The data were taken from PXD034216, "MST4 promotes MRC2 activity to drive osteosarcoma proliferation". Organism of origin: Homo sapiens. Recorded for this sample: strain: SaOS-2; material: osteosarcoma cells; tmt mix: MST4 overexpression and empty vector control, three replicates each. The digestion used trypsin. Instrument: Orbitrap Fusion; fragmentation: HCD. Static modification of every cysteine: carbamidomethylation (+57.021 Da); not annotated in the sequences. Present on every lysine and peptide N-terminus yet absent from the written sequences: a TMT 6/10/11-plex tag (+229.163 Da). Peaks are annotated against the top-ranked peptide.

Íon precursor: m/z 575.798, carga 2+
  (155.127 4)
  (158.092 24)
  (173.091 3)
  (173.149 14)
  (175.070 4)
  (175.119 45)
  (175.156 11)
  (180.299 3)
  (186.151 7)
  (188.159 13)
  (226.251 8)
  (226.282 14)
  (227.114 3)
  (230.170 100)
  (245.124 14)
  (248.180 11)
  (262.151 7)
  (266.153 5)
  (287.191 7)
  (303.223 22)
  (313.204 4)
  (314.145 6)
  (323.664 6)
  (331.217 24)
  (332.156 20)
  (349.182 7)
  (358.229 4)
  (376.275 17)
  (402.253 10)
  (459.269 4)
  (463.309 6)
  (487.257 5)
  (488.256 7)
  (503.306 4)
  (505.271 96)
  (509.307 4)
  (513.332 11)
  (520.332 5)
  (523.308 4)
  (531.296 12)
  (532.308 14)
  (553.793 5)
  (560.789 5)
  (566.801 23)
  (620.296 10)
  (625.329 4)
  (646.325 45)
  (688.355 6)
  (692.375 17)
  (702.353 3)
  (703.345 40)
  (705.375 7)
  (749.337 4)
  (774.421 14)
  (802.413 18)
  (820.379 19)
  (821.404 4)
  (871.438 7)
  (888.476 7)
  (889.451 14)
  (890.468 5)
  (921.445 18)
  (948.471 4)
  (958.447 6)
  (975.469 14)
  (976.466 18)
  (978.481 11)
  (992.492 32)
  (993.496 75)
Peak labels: 175.119 [y1], 331.217 [y2], 402.253 [y3], 531.296 [y4], 266.153 [y4++], 646.325 [y5], 323.664 [y5++], 287.191 [b1], 505.271 [b3], 620.296 [b4], 749.337 [b5], 820.379 [b6], 976.466 [b7], 158.092 [y1-NH3], 487.257 [b3-H2O], 958.447 [b7-H2O], 948.471 [a7], 566.801 [prec-H2O++], 230.170 [intact tag]
Hits:
* GSMDEARR, probable, 85%
Modified residues: only the fixed ones
Calculated monoisotopic mass: 1149.5763 Da
Intensity explained: 45%
Backbone bonds with an ion: 6 of 7
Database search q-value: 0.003
Protein's organism: Homo sapiens
Observed mass: 1149.581 Da